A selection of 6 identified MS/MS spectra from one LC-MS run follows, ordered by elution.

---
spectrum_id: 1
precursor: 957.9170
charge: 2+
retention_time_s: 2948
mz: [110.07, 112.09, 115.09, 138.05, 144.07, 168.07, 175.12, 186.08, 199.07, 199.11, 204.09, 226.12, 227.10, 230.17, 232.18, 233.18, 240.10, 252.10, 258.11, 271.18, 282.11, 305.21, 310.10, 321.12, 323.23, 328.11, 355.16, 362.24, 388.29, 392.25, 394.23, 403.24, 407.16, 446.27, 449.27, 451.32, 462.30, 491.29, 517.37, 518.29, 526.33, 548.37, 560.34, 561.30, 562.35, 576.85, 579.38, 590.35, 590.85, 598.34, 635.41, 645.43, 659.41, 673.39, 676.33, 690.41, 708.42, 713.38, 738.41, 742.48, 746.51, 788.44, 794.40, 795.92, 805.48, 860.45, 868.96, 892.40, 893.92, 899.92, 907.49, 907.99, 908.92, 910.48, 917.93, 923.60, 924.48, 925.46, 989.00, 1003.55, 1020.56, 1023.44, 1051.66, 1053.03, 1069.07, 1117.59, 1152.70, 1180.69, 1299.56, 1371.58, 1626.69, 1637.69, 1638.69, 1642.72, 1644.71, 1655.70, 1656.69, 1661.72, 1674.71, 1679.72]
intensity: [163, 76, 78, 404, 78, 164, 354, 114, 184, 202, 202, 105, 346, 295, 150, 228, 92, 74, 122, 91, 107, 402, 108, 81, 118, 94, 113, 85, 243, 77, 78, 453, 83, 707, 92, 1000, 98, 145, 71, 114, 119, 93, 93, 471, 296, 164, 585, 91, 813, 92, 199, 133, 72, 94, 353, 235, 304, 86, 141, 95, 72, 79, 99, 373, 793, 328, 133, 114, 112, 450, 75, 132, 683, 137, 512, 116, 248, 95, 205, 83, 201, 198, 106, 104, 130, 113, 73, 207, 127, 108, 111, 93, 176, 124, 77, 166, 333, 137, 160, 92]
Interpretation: [TMTpro]-GSS[Phospho]FEMTDDDSAIR
Confidence: 90%
Ion assignments:
y1	175.12
y4	446.27
y5	561.30
y6	676.33
y8	892.40
y9	1023.44
y11	1299.56
b1	362.24
b2	449.27
y2-NH3	271.18
b3-H3PO4	518.29
b5-H3PO4	794.40
b10-H3PO4	1371.58
b13-H3PO4	1642.72
precursor-H3PO4^2+	908.92
imm R-NH3	112.09
whole tag	305.21

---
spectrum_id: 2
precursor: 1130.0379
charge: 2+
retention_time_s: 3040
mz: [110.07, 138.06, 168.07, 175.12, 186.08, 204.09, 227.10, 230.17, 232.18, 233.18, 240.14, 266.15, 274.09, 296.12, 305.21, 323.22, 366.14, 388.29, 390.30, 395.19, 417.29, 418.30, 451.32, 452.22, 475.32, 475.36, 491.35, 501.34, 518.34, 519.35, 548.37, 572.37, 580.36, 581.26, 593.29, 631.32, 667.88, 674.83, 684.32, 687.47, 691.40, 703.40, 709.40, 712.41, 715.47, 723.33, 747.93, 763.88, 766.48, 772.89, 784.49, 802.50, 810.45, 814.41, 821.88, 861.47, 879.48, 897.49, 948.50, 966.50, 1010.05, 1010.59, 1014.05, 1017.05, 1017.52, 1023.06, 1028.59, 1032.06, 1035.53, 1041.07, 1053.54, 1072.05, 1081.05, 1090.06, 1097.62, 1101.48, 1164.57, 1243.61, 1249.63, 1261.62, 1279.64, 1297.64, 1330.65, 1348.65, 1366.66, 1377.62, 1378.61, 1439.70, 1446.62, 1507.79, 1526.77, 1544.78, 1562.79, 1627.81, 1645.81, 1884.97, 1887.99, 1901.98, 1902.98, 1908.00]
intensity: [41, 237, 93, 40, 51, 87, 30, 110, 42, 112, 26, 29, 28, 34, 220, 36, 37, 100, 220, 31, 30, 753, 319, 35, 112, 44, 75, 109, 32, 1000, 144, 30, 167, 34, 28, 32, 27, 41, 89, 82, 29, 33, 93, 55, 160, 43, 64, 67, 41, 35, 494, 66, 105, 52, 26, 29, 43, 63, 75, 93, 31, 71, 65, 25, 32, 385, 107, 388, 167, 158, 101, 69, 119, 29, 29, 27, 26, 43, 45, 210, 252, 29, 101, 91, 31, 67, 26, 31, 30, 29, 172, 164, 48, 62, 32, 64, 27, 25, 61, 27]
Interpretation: [TMTpro]-LTPVS[Phospho]PESS[Phospho]STEEK[TMTpro]
Confidence: 90%
Alternative assignments: [TMTpro]-LTPVS[Phospho]PESSS[Phospho]TEEK[TMTpro] [10%]
The site of the modification is ambiguous.
Ion assignments (best match):
y1	451.32
y2	580.36
y3	709.40
y4	810.45
y5	897.49
y9	1377.62
b1	418.30
b2	519.35
b4	715.47
y3-H2O	691.40
y5-H2O	879.48
y6-H3PO4	966.50
y7-H3PO4	1053.54
y9-H3PO4	1279.64
y10-H3PO4	1446.62
y12-H3PO4^2+	821.88
b2-H2O	501.34
b5-H3PO4	784.49
b7-H3PO4	1010.59
b8-H3PO4	1097.62
a1	390.30
a2	491.35
a4	687.47
precursor-H3PO4^2+	1081.05
int PE	227.10
whole tag	305.21

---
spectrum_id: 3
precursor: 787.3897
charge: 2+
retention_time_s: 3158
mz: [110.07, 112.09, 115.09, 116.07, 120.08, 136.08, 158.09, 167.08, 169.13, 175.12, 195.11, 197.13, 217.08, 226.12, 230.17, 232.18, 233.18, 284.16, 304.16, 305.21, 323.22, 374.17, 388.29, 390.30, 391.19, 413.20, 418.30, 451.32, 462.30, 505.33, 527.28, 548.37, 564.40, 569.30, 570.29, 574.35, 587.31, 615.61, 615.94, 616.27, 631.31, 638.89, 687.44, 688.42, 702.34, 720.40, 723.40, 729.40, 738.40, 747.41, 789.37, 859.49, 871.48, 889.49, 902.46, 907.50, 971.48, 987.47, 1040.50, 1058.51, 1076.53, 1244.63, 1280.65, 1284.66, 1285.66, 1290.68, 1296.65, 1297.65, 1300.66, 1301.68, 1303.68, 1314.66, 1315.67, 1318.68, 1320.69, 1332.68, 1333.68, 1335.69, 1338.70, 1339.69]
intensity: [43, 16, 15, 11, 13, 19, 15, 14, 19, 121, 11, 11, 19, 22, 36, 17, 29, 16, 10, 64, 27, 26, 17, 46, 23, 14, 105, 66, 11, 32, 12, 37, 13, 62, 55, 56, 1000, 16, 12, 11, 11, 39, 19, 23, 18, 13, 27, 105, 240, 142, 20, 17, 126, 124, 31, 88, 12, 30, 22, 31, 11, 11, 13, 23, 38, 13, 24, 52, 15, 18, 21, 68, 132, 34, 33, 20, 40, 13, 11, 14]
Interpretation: [TMTpro]-LSS[Phospho]LSDPVSER
Confidence: 90%
Ion assignments:
y1	175.12
y2	304.16
y3	391.19
y5	587.31
y6	702.34
y7	789.37
y8	902.46
b1	418.30
b2	505.33
b6	987.47
y1-NH3	158.09
y3-NH3	374.17
y5-H2O	569.30
y5-NH3	570.29
y9-H3PO4	971.48
y10-H3PO4	1058.51
b3-H3PO4	574.35
b4-H3PO4	687.44
b6-H3PO4	889.49
a1	390.30
precursor-H3PO4^2+	738.40
int PV-CO	169.13
int PV	197.13
int SE	217.08
int PVS	284.16
int LSDP	413.20
imm R-NH3	112.09
whole tag	305.21

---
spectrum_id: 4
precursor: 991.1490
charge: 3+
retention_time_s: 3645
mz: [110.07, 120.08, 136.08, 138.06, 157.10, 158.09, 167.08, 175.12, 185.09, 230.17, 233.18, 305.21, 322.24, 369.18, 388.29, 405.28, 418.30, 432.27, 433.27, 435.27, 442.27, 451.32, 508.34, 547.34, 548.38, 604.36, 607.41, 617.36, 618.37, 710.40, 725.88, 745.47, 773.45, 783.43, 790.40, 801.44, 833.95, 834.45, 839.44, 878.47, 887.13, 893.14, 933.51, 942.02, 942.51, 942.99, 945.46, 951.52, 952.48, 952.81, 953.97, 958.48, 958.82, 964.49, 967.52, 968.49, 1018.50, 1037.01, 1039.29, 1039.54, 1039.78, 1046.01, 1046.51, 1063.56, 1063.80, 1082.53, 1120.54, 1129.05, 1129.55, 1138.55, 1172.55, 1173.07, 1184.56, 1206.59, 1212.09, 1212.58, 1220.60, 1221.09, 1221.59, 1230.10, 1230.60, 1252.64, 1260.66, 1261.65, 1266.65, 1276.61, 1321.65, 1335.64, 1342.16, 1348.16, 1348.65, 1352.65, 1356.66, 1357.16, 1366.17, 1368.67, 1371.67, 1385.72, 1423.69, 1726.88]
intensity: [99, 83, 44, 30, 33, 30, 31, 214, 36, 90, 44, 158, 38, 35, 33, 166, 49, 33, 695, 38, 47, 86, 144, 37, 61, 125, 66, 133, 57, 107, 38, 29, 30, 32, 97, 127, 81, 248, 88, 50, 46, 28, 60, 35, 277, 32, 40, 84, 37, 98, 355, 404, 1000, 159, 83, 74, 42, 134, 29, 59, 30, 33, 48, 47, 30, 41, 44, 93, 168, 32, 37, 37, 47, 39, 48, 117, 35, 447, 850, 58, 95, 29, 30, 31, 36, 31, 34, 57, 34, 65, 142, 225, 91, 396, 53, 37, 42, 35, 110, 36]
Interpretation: [TMTpro]-QPSPSPS[Phospho]PTERAPASEEEFQFLR
Confidence: 90%
Ion assignments:
y1	175.12
y3	435.27
y5	710.40
y6	839.44
y7	968.49
y9	1184.56
y11	1352.65
y12	1423.69
y13^2+	790.40
y16^2+	953.97
b1	433.27
b3	617.36
b5	801.44
y1-NH3	158.09
y16-NH3^2+	945.46
y18-H3PO4^2+	1037.01
y20-H3PO4^2+	1129.05
y22-H3PO4^2+	1221.09
b5-H2O	783.43
b7-H3PO4	967.52
b11-H3PO4^2+	725.88
b18-H3PO4^2+	1082.53
a1	405.28
a5	773.45
precursor-H3PO4^3+	958.48
int PSPS	369.18
imm F	120.08
whole tag	305.21
precursor-H3PO4^3+ M+1	958.82
y20-H3PO4^2+ M+1	1129.55
y22-H3PO4^2+ M+1	1221.59

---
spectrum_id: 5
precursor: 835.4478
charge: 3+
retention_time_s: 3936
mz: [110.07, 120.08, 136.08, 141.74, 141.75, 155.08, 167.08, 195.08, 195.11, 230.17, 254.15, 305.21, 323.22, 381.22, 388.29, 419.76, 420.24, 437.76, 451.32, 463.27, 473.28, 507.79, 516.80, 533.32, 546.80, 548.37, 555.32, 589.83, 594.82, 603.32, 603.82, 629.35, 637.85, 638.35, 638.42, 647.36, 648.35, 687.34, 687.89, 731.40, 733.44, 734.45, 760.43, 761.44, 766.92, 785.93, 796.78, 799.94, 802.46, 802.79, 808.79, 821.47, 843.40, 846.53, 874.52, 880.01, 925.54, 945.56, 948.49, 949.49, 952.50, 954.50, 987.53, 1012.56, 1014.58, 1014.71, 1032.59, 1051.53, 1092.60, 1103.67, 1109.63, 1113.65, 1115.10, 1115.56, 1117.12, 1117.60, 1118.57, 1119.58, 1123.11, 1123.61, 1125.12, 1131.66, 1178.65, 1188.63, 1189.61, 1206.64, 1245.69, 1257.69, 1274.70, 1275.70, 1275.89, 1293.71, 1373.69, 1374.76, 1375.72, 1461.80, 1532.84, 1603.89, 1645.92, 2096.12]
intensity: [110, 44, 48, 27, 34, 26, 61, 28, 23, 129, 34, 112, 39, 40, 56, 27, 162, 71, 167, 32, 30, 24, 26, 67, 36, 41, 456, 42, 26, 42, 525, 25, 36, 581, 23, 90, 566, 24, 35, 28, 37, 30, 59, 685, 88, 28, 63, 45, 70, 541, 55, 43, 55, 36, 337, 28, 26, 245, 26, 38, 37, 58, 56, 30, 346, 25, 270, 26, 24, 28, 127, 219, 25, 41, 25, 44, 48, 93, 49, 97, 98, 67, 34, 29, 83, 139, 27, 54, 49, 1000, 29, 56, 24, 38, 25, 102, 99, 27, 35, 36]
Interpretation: [TMTpro]-DLDLLASVPS[Phospho]PSSSGSRK[TMTpro]
Confidence: 99%
Ion assignments:
y1	451.32
y5^2+	419.76
y6	925.54
y6^2+	463.27
y7	1012.56
y8	1109.63
y8^2+	555.32
y10	1373.69
y10^2+	687.34
b1	420.24
b2	533.32
b3	648.35
b4	761.44
b5	874.52
b6	945.56
b7	1032.59
b8	1131.66
y4-NH3	734.45
y8-NH3	1092.60
y8-NH3^2+	546.80
y9-H3PO4	1178.65
y9-H3PO4^2+	589.83
y10-H3PO4	1275.70
y10-H3PO4^2+	638.35
y11-H3PO4	1374.76
y11-H3PO4^2+	687.89
y12-H3PO4	1461.80
y12-H3PO4^2+	731.40
y13-H3PO4	1532.84
y13-H3PO4^2+	766.92
y14-H3PO4	1645.92
y15-H3PO4^2+	880.01
b7-H2O	1014.58
b8-H2O	1113.65
a4	733.44
a5	846.53
precursor-H3PO4^3+	802.79
whole tag	305.21

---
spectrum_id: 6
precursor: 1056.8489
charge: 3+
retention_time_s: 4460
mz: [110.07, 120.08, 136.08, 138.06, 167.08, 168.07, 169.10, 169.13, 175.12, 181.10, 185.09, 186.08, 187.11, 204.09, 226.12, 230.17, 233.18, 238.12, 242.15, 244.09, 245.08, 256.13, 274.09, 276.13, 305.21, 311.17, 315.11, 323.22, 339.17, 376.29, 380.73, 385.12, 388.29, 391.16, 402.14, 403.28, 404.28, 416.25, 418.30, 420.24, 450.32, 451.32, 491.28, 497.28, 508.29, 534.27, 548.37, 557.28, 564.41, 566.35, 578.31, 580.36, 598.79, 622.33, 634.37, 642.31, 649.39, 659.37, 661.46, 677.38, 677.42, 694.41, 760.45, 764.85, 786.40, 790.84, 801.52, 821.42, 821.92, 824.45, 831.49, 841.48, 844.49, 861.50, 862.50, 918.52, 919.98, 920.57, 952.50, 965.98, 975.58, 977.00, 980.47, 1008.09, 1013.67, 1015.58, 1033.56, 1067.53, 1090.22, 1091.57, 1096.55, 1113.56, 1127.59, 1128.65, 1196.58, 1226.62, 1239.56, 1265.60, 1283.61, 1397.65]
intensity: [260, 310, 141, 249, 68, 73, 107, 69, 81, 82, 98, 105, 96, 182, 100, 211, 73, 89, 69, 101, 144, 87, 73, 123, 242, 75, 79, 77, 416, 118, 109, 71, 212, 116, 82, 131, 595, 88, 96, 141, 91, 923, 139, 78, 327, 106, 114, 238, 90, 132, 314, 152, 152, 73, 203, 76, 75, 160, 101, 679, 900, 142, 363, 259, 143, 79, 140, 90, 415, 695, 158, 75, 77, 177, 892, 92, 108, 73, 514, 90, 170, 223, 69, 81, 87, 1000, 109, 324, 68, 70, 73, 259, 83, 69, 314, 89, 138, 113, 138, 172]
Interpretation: [TMTpro]-DASVFQDESNMSVLDIPSAT[Phospho]PEK[TMTpro]
Confidence: 99%
Ion assignments:
y1	451.32
y2	580.36
y3	677.42
y7	1113.56
y7^2+	557.28
b1	420.24
b2	491.28
b3	578.31
b4	677.38
b5	824.45
b6	952.50
b7	1067.53
b8	1196.58
b9	1283.61
b10	1397.65
y4-H3PO4	760.45
y4-H3PO4^2+	380.73
y5-H3PO4	831.49
y5-H3PO4^2+	416.25
y6-H3PO4	918.52
y7-H3PO4	1015.58
y7-H3PO4^2+	508.29
y8-H3PO4	1128.65
b4-H2O	659.37
b9-H2O	1265.60
a4	649.39
int PS-H2O	167.08
int SV-H2O	169.10
int PS	185.09
int SV	187.11
int PSA-H2O	238.12
int QD	244.09
int DE	245.08
int PSA	256.13
int FQ	276.13
int FQD	391.16
imm F	120.08
whole tag	305.21

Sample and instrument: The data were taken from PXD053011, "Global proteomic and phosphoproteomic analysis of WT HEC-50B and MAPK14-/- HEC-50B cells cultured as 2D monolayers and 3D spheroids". Biological source: Homo sapiens. The sample: strain: HEC-50B; material: cells; time: 12 days culture; extract: phosphopeptides (Fe-NTA enrichment); mixed conditions: wild type and MAPK14 knockout, 2D monolayer and 3D spheroid; fraction: 2. The peptides result from digestion with trypsin. Spectra were recorded on Orbitrap Exploris 480 using HCD fragmentation.